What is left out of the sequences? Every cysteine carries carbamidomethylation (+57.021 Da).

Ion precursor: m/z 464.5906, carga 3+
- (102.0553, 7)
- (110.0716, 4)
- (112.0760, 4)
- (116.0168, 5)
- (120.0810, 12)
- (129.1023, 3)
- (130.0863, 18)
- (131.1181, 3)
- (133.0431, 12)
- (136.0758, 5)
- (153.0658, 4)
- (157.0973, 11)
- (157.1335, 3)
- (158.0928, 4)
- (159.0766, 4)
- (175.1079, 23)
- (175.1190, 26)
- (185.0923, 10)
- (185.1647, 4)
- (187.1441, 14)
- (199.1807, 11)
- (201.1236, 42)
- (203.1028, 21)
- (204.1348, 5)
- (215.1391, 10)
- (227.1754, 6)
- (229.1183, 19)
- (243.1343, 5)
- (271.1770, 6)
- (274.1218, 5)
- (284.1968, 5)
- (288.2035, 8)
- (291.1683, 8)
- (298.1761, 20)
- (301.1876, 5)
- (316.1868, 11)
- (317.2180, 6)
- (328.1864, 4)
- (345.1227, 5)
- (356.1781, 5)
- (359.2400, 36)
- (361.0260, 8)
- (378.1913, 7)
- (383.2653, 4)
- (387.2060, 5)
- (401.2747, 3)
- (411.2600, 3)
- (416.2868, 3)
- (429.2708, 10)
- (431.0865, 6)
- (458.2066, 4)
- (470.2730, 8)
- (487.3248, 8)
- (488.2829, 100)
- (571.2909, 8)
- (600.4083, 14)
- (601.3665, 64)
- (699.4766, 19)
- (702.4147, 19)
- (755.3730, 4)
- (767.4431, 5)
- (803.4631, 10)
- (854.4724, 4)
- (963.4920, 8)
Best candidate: TTLLCTTIEALR
P(correct): 99%
Formula: C59H106N16O20S
Theoretical neutral mass: 1390.7490 Da
Cleavages seen: 10 of 11
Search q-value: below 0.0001
Fragment assignments:
- (102.0553, 7) [imm E]
- (110.0716, 4) [?]
- (112.0760, 4) [?]
- (116.0168, 5) [?]
- (120.0810, 12) [?]
- (129.1023, 3) [?]
- (130.0863, 18) [?]
- (131.1181, 3) [?]
- (133.0431, 12) [imm C(cam)]
- (136.0758, 5) [?]
- (153.0658, 4) [?]
- (157.0973, 11) [?]
- (157.1335, 3) [?]
- (158.0928, 4) [y(1)-NH3]
- (159.0766, 4) [?]
- (175.1079, 23) [a(2)]
- (175.1190, 26) [y(1)]
- (185.0923, 10) [b(2)-H2O]
- (185.1647, 4) [?]
- (187.1441, 14) [int. TL-CO]
- (199.1807, 11) [int. LL-CO]
- (201.1236, 42) [?]
- (203.1028, 21) [b(2)]
- (204.1348, 5) [?]
- (215.1391, 10) [int. TL]
- (227.1754, 6) [int. LL]
- (229.1183, 19) [?]
- (243.1343, 5) [int. IE]
- (271.1770, 6) [y(2)-NH3]
- (274.1218, 5) [int. LC]
- (284.1968, 5) [?]
- (288.2035, 8) [y(2)]
- (291.1683, 8) [?]
- (298.1761, 20) [b(3)-H2O]
- (301.1876, 5) [y(5)++]
- (316.1868, 11) [b(3)]
- (317.2180, 6) [?]
- (328.1864, 4) [?]
- (345.1227, 5) [?]
- (356.1781, 5) [?]
- (359.2400, 36) [y(3)]
- (361.0260, 8) [?]
- (378.1913, 7) [?]
- (383.2653, 4) [?]
- (387.2060, 5) [int. LLC]
- (401.2747, 3) [a(4)]
- (411.2600, 3) [b(4)-H2O]
- (416.2868, 3) [?]
- (429.2708, 10) [b(4)]
- (431.0865, 6) [?]
- (458.2066, 4) [?]
- (470.2730, 8) [y(4)-H2O]
- (487.3248, 8) [?]
- (488.2829, 100) [y(4)]
- (571.2909, 8) [b(5)-H2O]
- (600.4083, 14) [?]
- (601.3665, 64) [y(5)]
- (699.4766, 19) [?]
- (702.4147, 19) [y(6)]
- (755.3730, 4) [?]
- (767.4431, 5) [?]
- (803.4631, 10) [y(7)]
- (854.4724, 4) [?]
- (963.4920, 8) [y(8)]

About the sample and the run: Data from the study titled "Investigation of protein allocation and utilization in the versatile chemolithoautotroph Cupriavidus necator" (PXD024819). Origin (species): Cupriavidus necator H16. Experimental condition: strain: H16 (DSM 428); genome: GCA_000009285.2; material: whole cells; setting: chemostat steady state; medium: minimal medium, ammonium limitation (fructose carbon source); dilution rate: 0.20 per hour. The digesting enzyme was trypsin. Fragmentation by HCD; spectra measured on Q Exactive HF.